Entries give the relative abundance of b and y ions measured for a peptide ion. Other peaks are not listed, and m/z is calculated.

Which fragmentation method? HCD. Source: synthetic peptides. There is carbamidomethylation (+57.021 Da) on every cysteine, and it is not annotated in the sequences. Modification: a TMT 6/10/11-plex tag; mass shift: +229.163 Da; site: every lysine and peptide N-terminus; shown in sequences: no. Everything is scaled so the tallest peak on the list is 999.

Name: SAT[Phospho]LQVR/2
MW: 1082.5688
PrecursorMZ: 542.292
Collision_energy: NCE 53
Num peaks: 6
175.119 999 y1
274.187 140 y2
317.202 400 b1
388.239 400 b2
402.246 110 y3
515.330 110 y4

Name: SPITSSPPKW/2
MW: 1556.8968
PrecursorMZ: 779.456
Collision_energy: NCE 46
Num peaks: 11
317.202 999 b1
414.255 110 b2
527.339 350 b3
562.355 290 y2
628.387 270 b4
659.408 769 y3
715.419 190 b5
756.461 859 y4
802.451 110 b6
843.493 100 y5
930.525 30 y6

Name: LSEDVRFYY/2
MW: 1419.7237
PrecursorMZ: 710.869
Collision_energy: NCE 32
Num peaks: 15
182.081 20 y1
343.254 80 b1
345.145 50 y2
430.286 30 b2
465.266 130 b6++
538.801 40 b7++
559.329 60 b3
620.332 70 b8++
648.314 20 y4
674.356 999 b4
747.382 949 y5
773.424 60 b5
862.409 30 y6
991.452 20 y7
1078.484 110 y8

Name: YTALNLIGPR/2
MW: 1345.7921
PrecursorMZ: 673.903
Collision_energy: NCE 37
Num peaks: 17
175.119 150 y1
272.172 110 y2
329.193 200 y3
393.234 390 b1
442.277 120 y4
494.281 210 b2
555.361 80 y5
565.318 370 b3
669.404 120 y6
678.402 340 b4
782.488 140 y7
792.445 999 b5
853.525 260 y8
905.529 669 b6
954.573 599 y9
1018.613 230 b7
1075.635 120 b8

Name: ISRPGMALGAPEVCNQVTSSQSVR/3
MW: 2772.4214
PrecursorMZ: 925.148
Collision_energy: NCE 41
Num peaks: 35
175.119 999 y1
274.187 91 y2
293.697 30 b3++
343.254 182 b1
361.219 121 y3
430.286 91 b2
436.255 61 b6++
471.773 121 b7++
489.278 91 y4
528.315 121 b8++
556.826 545 b9++
576.310 151 y5
586.387 151 b3
592.345 454 b10++
640.871 151 b11++
663.342 303 y6
705.392 696 b12++
747.354 61 y13++
754.926 121 b13++
764.390 605 y7
834.942 61 b14++
863.458 363 y8
871.502 91 b6
891.963 91 b15++
942.539 91 b7
991.517 212 y9
1055.623 30 b8
1105.560 212 y10
1112.645 212 b9
1183.682 182 b10
1265.590 242 y11
1364.659 121 y12
1409.777 151 b12
1508.846 30 b13
1590.754 61 y14

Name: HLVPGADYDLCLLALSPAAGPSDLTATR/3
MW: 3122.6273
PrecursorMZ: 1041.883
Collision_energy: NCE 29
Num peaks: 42
175.119 20 y1
276.167 20 y2
347.204 20 y3
367.229 40 b1
448.251 20 y4
460.264 30 b7++
480.313 70 b2
541.795 20 b8++
561.336 100 y5
578.801 100 y12++
579.382 470 b3
599.309 330 b9++
622.318 30 y13++
655.851 210 b10++
735.866 529 b11++
792.408 390 b12++
804.493 30 b6
848.950 250 b13++
860.447 100 y8
884.469 180 b14++
917.469 210 y9
919.520 60 b7
941.011 20 b15++
984.527 30 b16++
988.506 110 y10
1033.053 10 b17++
1059.543 70 y11
1082.583 40 b8
1156.596 999 y12
1197.610 90 b9
1243.628 519 y13
1310.694 120 b10
1338.699 20 b24++
1356.712 200 y14
1427.749 140 y15
1470.725 40 b11
1540.833 50 y16
1583.809 30 b12
1653.917 10 y17
1696.893 20 b13
1767.930 20 b14
1881.014 20 b15

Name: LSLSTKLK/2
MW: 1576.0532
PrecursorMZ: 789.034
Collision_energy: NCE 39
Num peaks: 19
343.254 999 b1
376.276 919 y1
430.286 889 b2
474.336 60 y4++
489.360 480 y2
517.852 120 y5++
544.858 260 b6++
574.394 110 y6++
601.400 190 b7++
617.910 330 y7++
630.402 360 b4
731.450 170 b5
846.618 270 y3
947.665 230 y4
1034.697 390 y5
1088.708 250 b6
1147.781 200 y6
1201.792 150 b7
1234.813 450 y7

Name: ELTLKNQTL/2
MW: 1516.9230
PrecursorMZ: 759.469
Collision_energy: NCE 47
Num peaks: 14
132.102 30 y1
233.150 30 y2
359.213 999 b1
472.297 509 b2
473.300 60 y6++
522.347 40 b5++
573.345 619 b3
579.368 40 b6++
643.398 20 b7++
686.429 200 b4
832.509 50 y5
945.593 20 y6
1046.641 10 y7
1159.725 10 y8

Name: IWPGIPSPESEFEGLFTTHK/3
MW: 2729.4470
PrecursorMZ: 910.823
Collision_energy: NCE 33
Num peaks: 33
257.171 60 y2++
307.695 70 y3++
343.254 280 b1
358.219 90 y4++
376.276 250 y1
431.753 170 y5++
488.295 80 y6++
513.335 310 y2
516.806 170 y7++
529.334 390 b2
581.327 40 y8++
614.382 220 y3
626.386 10 b3
654.861 90 y9++
683.408 200 b4
715.430 290 y4
762.898 60 y11++
796.492 999 b5
862.498 370 y5
875.946 170 y13++
967.989 250 y15++
975.582 60 y6
980.577 250 b7
1032.604 240 y7
1101.568 110 y18++
1161.646 80 y8
1194.607 30 y19++
1206.672 60 b9
1308.715 50 y9
1422.747 60 b11
1437.758 20 y10
1524.790 20 y11
1698.858 30 b13

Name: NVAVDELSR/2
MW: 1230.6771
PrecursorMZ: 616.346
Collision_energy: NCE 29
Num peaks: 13
175.119 320 y1
344.213 190 b1
375.235 220 y3
443.282 220 b2
504.278 999 y4
514.319 190 b3
613.387 110 b4
728.414 989 b5
789.410 230 y7
857.457 480 b6
888.479 90 y8
970.541 250 b7
1057.573 220 b8

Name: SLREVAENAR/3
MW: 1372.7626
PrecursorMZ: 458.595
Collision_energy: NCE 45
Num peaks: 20
175.119 999 y1
246.156 180 y2
293.697 270 b3++
317.202 709 b1
358.219 230 b4++
360.199 360 y3
407.753 160 b5++
430.286 410 b2
443.271 180 b6++
472.749 10 y8++
489.242 230 y4
507.793 230 b7++
560.279 549 y5
564.814 100 b8++
600.333 30 b9++
659.347 250 y6
715.430 20 b4
788.390 210 y7
814.498 20 b5
944.491 20 y8

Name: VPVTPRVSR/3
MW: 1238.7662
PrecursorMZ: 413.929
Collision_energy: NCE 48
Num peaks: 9
175.119 210 y1
262.151 60 y2
307.690 60 y5++
329.239 999 b1
361.219 80 y3
426.291 60 b2
456.275 60 y8++
525.360 50 b3
614.373 10 y5

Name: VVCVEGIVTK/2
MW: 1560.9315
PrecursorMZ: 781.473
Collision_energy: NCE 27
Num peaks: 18
329.239 999 b1
376.276 320 y1
428.307 599 b2
477.323 470 y2
576.392 440 y3
588.338 300 b3
687.406 360 b4
689.476 90 y4
746.497 539 y5
816.449 420 b5
873.470 140 b6
875.540 380 y6
974.608 150 y7
986.554 310 b7
1085.623 210 b8
1134.639 330 y8
1186.670 110 b9
1233.707 440 y9